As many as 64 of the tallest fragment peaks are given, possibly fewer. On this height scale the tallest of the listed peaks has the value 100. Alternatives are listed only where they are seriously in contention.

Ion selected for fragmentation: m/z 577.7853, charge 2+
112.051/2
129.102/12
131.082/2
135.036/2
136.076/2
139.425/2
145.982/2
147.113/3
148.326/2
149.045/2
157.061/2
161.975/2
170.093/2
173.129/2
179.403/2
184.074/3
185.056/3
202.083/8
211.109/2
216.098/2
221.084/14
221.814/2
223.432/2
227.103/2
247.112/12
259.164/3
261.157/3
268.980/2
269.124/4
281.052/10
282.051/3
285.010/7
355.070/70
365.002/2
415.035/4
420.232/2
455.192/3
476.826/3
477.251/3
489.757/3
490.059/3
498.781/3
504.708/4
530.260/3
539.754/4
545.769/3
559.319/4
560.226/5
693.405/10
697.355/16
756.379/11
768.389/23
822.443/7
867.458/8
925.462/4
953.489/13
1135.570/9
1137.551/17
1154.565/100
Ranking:
  SNMEYRINK, probability 90%
Mods: none; Theoretical neutral mass: 1153.5550 Da; Precursor error: +0.9 ppm; Explained intensity: 36%; Bonds covered: 5 of 8; From protein: Neuroplastin (NPTN, Q9Y639); Residues: 199-207; Species: Homo sapiens
Annotation: 129.102 (y1-H2O) | 136.076 (imm. Y) | 147.113 (y1) | 184.074 (b2-H2O) | 185.056 (b2-NH3) | 202.083 (b2) | 261.157 (y2) | 477.251 (y7++) | 693.405 (y5) | 822.443 (y6) | 953.489 (y7) | 1154.565 (p)

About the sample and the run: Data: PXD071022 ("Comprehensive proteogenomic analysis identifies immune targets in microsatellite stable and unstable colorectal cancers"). The biological source of the sample is Homo sapiens. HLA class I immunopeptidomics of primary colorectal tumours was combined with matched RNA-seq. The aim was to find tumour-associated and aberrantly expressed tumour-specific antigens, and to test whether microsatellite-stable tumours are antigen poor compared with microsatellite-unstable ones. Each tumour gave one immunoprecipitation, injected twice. Sample conditions: material: primary tumor tissue (colon); clinical group: gastrointestinal stromal tumor; extract: HLA class I peptides (W6/32 immunoprecipitation). Protease treatment was omitted before the peptides were measured. The mass spectrometer used for acquisition was Orbitrap Ascend.